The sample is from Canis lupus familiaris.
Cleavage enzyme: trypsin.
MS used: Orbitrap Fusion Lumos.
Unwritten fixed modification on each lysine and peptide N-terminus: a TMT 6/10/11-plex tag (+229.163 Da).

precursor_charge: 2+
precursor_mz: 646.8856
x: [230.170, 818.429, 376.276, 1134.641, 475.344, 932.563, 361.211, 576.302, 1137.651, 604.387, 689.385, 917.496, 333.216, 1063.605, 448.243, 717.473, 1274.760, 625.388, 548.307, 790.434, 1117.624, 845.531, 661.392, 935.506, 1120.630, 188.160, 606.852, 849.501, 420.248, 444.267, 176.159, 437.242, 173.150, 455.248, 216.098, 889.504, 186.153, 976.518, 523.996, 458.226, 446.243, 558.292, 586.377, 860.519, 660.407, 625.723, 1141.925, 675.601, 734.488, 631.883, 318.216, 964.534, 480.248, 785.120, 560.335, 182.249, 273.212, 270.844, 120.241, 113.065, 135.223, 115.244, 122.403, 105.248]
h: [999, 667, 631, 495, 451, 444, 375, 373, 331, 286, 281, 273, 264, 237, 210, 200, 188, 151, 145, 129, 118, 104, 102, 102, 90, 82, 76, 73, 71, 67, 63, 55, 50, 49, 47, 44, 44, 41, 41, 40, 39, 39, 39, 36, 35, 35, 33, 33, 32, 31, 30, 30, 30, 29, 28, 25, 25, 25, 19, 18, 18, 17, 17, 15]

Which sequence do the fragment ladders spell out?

The precursor has m/z 646.8856 and charge 2+, which gives a neutral mass of 1291.757 Da.

For the y series, read from the C-terminus and start from water plus a proton (19.018):
y1 376.276: +357.258 = K(+229.16)
y2 475.344: +99.068 = V
y3 604.387: +129.043 = E
y4 717.473: +113.086 = L/I
y5 845.531: +128.058 = Q
y6 932.563: +87.032 = S
Going from the last y ion to the whole peptide (MH+): 360.20 = M with the terminal +229.16

From a start of one proton (1.007), the b ions read from the N-terminal end:
b1 361.211: +360.204 = M with the terminal +229.16
b2 448.243: +87.032 = S
b3 576.302: +128.059 = Q
b4 689.385: +113.083 = L/I
b5 818.429: +129.044 = E
b6 917.496: +99.067 = V
Going from the last b ion to the whole peptide (MH+ minus water): 357.26 = K(+229.16)

The peptide assignment is MSQLEVK, for which the calculated mass is 1291.758 Da. Note that the steps do not separate L from I.

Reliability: secure
Identified fragments: 216.098 SQ internal, 230.170 whole tag, 333.216 a(1), 361.211 b(1), 376.276 y(1), 420.248 a(2), 448.243 b(2), 458.226 SQLE internal, 475.344 y(2), 548.307 a(3), 558.292 b(3)-18, 576.302 b(3), 586.377 y(3)-18, 604.387 y(3), 661.392 a(4), 689.385 b(4), 717.473 y(4), 790.434 a(5), 818.429 b(5), 845.531 y(5), 889.504 a(6), 917.496 b(6), 932.563 y(6)